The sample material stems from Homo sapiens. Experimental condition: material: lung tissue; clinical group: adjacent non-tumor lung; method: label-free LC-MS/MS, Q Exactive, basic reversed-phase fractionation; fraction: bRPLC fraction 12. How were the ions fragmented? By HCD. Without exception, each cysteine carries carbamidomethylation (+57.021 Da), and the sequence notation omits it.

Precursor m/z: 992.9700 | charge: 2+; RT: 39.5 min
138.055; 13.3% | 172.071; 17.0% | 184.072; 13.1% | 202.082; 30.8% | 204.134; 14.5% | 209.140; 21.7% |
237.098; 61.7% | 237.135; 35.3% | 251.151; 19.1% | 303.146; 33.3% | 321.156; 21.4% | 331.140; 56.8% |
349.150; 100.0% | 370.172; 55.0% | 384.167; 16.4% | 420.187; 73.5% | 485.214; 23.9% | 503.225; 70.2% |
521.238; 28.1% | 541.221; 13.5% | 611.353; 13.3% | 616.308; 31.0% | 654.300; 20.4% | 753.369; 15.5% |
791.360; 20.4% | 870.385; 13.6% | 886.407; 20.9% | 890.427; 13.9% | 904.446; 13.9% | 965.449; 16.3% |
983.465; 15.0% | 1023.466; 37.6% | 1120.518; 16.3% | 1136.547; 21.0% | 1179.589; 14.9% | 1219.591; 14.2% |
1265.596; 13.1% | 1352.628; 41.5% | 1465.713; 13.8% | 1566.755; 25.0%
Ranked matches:
- (+42.01)-GTFATLSELHCDKLHVD [strong, 90%]
PTMs: acetylation on the N-terminus
Formula: C86H133N23O29S
Calculated monoisotopic mass: 1983.9360 Da
Precursor mass error: -5.3 ppm
Explained intensity: 29%
Bonds covered: 9 of 16
Order taken from the database: G1-A4, C11-D12, K13-L14, H15-D17
Fragment assignments: y3 = 370.172, y8-H2O^2+ = 503.225, int. HCDK = 541.221, y5 = 611.353, y7 = 886.407, y8 = 1023.466, y9 = 1136.547, y10 = 1265.596, y11 = 1352.628, y12 = 1465.713, y13 = 1566.755